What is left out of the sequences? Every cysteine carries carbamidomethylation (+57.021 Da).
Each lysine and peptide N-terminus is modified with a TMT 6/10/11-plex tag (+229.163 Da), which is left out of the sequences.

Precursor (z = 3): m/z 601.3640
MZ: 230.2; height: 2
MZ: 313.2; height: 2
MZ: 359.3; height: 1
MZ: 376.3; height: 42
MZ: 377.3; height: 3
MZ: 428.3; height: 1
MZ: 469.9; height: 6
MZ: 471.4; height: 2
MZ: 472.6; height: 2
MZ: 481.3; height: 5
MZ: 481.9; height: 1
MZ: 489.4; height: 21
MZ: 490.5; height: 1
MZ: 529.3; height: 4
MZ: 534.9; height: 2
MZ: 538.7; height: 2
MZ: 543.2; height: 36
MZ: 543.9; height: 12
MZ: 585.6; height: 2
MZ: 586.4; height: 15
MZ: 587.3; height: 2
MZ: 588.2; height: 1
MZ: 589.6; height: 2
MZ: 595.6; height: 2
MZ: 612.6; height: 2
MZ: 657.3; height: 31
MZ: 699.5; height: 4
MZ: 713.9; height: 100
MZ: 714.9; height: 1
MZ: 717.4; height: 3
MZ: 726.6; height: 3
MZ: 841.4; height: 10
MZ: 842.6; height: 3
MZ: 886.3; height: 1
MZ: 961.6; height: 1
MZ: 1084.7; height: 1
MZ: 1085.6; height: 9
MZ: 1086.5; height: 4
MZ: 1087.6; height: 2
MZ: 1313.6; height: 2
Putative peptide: VVAINDPFIDLK (99%)
Modifications: only the fixed ones; Chemical formula: C79[13C]8H142N16[15N]2O22; Precursor error: -3.0 ppm; Share of listed intensity explained: 86%; Bond coverage: 7 of 11; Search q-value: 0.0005; Species: Sparus aurata; Measured neutral mass: 1801.070 Da
Marked peaks:
376.3,y1
377.3,y1 13C
469.9,b7++
489.4,y2
490.5,y2 13C
543.2,b8++
586.4,y3-H2O
587.3,y3-H2O 13C
612.6,b4
657.3,b10++
699.5,y4-H2O
713.9,b11++
717.4,y4
726.6,b5
841.4,b6
842.6,b6 13C
961.6,y6
1085.6,b8
1086.5,b8 13C

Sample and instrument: The sample derives from Sparus aurata. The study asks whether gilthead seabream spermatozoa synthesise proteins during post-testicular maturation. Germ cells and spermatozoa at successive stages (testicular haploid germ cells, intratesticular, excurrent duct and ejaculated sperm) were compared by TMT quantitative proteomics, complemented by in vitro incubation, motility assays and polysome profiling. The protease here was trypsin. Precursor fragmentation: CID. The fragment scans are low resolution (about ±0.5 m/z).